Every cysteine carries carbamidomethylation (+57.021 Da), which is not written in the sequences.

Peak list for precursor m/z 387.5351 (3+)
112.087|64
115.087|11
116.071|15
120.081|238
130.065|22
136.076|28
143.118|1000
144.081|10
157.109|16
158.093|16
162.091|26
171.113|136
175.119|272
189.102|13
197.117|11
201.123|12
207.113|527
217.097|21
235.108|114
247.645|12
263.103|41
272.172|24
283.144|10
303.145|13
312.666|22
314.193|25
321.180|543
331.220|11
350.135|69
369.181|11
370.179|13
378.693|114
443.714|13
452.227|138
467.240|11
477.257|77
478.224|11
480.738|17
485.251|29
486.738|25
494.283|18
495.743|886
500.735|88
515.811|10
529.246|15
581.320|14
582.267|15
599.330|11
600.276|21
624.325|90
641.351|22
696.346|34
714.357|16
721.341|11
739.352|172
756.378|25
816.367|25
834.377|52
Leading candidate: GLSFDFYRR
P(correct): 0.99
Mods: none
Formula: C54H77N15O14
Calculated mass: 1159.5774 Da
Backbone bonds with an ion: 7 of 8
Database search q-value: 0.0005
Measured neutral mass: 1159.583 Da
Annotated peaks: 112.087 = imm. R-17, 120.081 = imm. F, 136.076 = imm. Y, 143.118 = a2, 157.109 = y1-18, 158.093 = y1-17, 171.113 = b2, 175.119 = y1, 201.123 = int(LS), 207.113 = int(SF-28), 217.097 = int(SF-18), 235.108 = int(SF), 247.645 = y3^2+, 263.103 = int(FD), 312.666 = y4-17^2+, 314.193 = y2-17, 321.180 = y4^2+, 331.220 = y2, 350.135 = int(SFD), 370.179 = y5-17^2+, 378.693 = y5^2+, 443.714 = y6-17^2+, 452.227 = y6^2+, 467.240 = int(FYR), 477.257 = y3-17, 486.738 = y7-18^2+, 494.283 = y3, 495.743 = y7^2+, 582.267 = int(DFYR), 624.325 = y4-17, 641.351 = y4, 739.352 = y5-17, 756.378 = y5

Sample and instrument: Sample conditions: material: painting ground layer (canvas). Proteins were subjected to digestion with trypsin. Fragmentation: HCD; instrument: Q Exactive HF.